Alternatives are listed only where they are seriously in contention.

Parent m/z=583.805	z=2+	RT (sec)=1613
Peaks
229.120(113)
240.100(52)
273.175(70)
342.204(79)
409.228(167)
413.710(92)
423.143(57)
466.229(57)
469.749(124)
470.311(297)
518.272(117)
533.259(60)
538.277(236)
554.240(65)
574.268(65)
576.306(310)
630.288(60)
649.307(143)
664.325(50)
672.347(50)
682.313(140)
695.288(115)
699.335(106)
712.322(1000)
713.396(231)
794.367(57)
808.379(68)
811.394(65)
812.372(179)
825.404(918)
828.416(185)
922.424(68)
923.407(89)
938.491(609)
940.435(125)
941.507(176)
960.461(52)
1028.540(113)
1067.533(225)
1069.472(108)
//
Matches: {"VEILC[Propionamide]EHPR": 0.99}
Theoretical neutral mass: 1165.5914 Da; Explained intensity: 54%; Backbone bonds with an ion: 6 of 8; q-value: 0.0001; From protein: Galectin-related protein (LGALSL, Q3ZCW2); Position in protein: 126-134; Taxon: Homo sapiens; Measured neutral mass: 1165.595 Da
Annotation:
* 409.228 = y3
* 538.277 = y4
* 712.322 = y5
* 825.404 = y6
* 938.491 = y7
* 469.749 = y7++
* 1067.533 = y8
* 229.120 = b2
* 342.204 = b3
* 695.288 = y5-NH3
* 808.379 = y6-NH3
* 554.240 = LC[Propionamide]EH internal

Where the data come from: Sample origin: Homo sapiens. Experimental condition: material: cerebral cortex; clinical group: Alzheimer disease; extract: sarkosyl-insoluble fraction. Cleavage enzyme: trypsin. The experiment used timsTOF Pro as its mass spectrometer.